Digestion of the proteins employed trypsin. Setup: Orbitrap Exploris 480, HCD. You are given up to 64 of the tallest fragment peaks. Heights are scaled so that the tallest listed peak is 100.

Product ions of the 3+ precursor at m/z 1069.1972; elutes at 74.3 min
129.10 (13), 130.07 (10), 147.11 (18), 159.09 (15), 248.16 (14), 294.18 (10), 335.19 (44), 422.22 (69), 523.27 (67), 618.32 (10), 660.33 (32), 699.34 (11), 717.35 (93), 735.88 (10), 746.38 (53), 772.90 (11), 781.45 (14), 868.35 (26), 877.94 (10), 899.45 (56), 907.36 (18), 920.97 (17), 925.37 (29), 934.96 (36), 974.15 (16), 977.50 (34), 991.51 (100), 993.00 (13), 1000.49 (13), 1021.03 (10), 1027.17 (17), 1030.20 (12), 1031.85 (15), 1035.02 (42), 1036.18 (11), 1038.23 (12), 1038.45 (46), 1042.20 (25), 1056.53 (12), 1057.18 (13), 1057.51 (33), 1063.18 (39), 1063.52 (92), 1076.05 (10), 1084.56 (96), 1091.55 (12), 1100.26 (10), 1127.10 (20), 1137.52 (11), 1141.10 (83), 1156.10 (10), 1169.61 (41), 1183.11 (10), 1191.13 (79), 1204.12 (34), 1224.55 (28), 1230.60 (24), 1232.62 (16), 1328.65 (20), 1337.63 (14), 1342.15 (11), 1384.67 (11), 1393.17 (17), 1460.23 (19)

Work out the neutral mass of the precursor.
First m/z − 1.00728, then × 3: 3204.570 Da.

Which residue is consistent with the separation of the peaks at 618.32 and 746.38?
The residue mass of glutamine (Q) is 128.06, which matches the gap of 128.06.

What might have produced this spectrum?
SSRTSVQPTFTASQYRALSVLGC[Trioxidation]GHTSSTK - 90%

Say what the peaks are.
- 991.51: b18 2+
- 1084.56: b20 2+
- 717.35: y7
- 1063.52: p-NH3 3+
- 1141.10: b21 2+
- 422.22: y4
- 523.27: y5
- 899.45: b16 2+
- 746.38: b7
- 1038.45: y10
- 335.19: y3
- 1035.02: b19 2+
- 1169.61: b22 2+
- 1063.18: p-H2O 3+
- 934.96: b17 2+
- 660.33: y6
- 925.37: y9
- 1224.55: y12
- 868.35: y8
- 1230.60: y23 2+
- 907.36: y9-H2O
- 147.11: y1
- 159.09: y3-H2O 2+
- 248.16: y2
- 1337.63: y13
- 129.10: y1-H2O
- 1091.55: b10
- 1342.15: b25 2+
- 699.34: y7-H2O
- 1137.52: y11
- 618.32: b6
- 1076.05: b20-NH3 2+